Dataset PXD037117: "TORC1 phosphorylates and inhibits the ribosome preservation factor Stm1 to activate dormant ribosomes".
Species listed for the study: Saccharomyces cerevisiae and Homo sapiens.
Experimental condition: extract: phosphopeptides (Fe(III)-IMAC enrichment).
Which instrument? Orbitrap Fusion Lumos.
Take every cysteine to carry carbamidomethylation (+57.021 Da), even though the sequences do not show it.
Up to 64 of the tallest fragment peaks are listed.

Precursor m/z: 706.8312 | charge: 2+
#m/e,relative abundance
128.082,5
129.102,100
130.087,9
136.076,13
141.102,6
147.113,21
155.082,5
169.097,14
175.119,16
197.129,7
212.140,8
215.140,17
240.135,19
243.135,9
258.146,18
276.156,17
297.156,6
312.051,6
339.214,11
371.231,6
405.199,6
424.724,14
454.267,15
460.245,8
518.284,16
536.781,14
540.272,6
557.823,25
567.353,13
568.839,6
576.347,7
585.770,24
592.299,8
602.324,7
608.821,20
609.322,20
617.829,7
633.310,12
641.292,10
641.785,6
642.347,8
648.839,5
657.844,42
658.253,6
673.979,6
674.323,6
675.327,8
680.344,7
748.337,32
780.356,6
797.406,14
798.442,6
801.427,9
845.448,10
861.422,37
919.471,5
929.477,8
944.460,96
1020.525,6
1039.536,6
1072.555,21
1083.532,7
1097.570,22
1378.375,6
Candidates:
1) LEKT[Phospho]IDDLEEK (high)
Mods: phosphorylation on T4
Elemental formula: C57H98N13O26P
Calculated mass: 1411.6484 Da
Share of listed intensity explained: 61%
Bond coverage: 9 of 10
Observed mass: 1411.648 Da
Fragment ions: 129.102 = y1-H2O | 944.460 = y8-H3PO4 | 657.844 = prec-H3PO4^2 | 861.422 = y7 | 748.337 = y6 | 585.770 = y9^2 | 147.113 = y1 | 1072.555 = y9-H3PO4 | 258.146 = y2-H2O | 276.156 = y2 | 215.140 = a2 | 518.284 = y4 | 454.267 = b4-H3PO4 | 536.781 = y9-H3PO4^2 | 797.406 = b7-H3PO4 | 567.353 = b5-H3PO4 | 633.310 = y5 | 641.292 = y10-H2O^2 | 130.087 = y1-NH3 | 243.135 = b2 | 371.231 = b3 | 780.356 = b6 | 1039.536 = b9-H3PO4 | 641.785 = y10-H2O^2 M+1 | 405.199 = y3